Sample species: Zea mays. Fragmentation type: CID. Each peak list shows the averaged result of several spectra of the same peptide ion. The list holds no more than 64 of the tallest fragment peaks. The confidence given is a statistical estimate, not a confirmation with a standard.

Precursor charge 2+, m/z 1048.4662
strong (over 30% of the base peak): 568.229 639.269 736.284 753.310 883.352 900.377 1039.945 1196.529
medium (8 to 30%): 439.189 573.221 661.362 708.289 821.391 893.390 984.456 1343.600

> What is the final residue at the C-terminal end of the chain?
Lysine, written K.

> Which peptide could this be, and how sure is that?
YFQEANFPDYC[+57.0215]MQAIAK - 99%

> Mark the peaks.
| m/z | ion |
|---|---|
| 439.189 | b3 |
| 568.229 | b4 |
| 639.269 | b5 |
| 661.362 | y6 |
| 736.284 | b6-NH3 |
| 753.310 | b6 |
| 821.391 | y7 |
| 883.352 | b7-NH3 |
| 893.390 | y15++ |
| 900.377 | b7 |
| 984.456 | y8 |
| 1039.945 | parent-NH3++ |
| 1196.529 | y10 |
| 1343.600 | y11 |

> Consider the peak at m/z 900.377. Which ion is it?
At m/z 900.377: b7, corresponding to the first 7 residues (YFQEANF), charge 1+.